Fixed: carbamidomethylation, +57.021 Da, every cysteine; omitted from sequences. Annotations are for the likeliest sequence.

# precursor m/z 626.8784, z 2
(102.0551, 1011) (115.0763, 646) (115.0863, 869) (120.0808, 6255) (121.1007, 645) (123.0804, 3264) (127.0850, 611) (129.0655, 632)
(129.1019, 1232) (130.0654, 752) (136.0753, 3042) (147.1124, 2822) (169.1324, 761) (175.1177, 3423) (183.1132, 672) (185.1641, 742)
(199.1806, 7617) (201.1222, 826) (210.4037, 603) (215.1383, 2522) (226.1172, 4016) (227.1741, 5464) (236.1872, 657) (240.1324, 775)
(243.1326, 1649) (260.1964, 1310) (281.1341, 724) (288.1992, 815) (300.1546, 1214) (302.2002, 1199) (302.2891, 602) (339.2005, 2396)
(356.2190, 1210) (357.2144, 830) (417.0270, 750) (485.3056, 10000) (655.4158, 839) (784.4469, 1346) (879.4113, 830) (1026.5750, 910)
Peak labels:
  147.1124 y1
  260.1964 y2
  485.3056 y4
  655.4158 y6
  784.4469 y7
  1026.5750 y9
  227.1741 b2
  356.2190 b3
  129.1019 y1-H2O
  199.1806 a2
  215.1383 internal LE-CO
  226.1172 internal PQ
  243.1326 internal LE
  300.1546 internal IEG
  339.2005 internal LPQ
  102.0551 immonium E
Peptide matches: {"ILEIEGLPQLK": 0.99}
Calculated monoisotopic mass: 1251.7438 Da
Species: Phaeodactylum tricornutum
Neutral mass: 1251.742 Da
Order not fixed by the main ion series: G6-L7, P8-Q9

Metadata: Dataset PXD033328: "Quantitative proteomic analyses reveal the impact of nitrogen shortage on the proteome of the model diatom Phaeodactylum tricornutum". organism=Phaeodactylum tricornutum. Conditions of this sample: strain: Pt1 CCMP2561; material: cells; time: 7 days. The digesting enzyme was trypsin. Mass spectrometer Q Exactive HF, fragmentation HCD.